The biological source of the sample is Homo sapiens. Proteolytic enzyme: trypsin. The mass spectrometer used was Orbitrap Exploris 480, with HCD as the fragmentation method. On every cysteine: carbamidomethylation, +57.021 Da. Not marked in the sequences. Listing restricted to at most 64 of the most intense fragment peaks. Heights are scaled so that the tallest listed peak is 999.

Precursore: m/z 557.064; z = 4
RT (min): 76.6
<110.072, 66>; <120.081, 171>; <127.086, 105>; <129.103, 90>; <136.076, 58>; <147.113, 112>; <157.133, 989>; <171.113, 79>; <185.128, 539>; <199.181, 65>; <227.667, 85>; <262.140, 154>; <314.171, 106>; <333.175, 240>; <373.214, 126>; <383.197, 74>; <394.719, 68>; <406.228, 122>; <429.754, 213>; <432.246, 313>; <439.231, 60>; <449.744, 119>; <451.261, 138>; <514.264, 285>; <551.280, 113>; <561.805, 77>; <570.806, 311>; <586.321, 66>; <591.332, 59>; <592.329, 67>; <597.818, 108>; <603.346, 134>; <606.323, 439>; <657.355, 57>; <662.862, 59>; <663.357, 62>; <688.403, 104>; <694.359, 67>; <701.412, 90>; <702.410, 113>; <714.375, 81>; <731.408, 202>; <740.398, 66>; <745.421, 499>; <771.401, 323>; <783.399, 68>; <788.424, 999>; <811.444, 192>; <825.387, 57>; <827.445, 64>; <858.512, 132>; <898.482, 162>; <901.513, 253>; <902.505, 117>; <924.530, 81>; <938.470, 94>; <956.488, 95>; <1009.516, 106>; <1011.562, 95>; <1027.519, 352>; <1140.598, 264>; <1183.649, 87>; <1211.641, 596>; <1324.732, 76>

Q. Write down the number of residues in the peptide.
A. It contains 21 residues.

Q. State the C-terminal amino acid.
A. Residue: lysine (K).

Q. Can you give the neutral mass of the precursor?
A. 2224.227 Da, found by subtracting 1.00728 from the m/z and multiplying the difference by 4.

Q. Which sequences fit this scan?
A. ALESPERPFLAILGGAK[+43.0058]VADK (0.90)

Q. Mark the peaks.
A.
mz,ion
788.424,y8
157.133,a2
1211.641,b11
185.128,b2
606.323,b11 2+
1027.519,b9
771.401,y8-NH3
432.246,y4
570.806,b10 2+
514.264,b9 2+
1140.598,b10
901.513,y9
333.175,y3
731.408,y7
120.081,imm(F)
262.140,y2
451.261,y9 2+
603.346,y5
147.113,y1
597.818,b11-NH3 2+
1009.516,b9-H2O
314.171,b3
129.103,y1-H2O
1183.649,a11
714.375,y7-NH3
171.113,int. LG
561.805,b10-H2O 2+
1324.732,b12
383.197,b4-H2O
394.719,y8 2+
783.399,b7
586.321,y5-NH3
662.862,b12 2+
657.355,y6-NH3

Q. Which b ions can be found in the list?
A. b2, b3, b7, b9, b10, b11 and b12.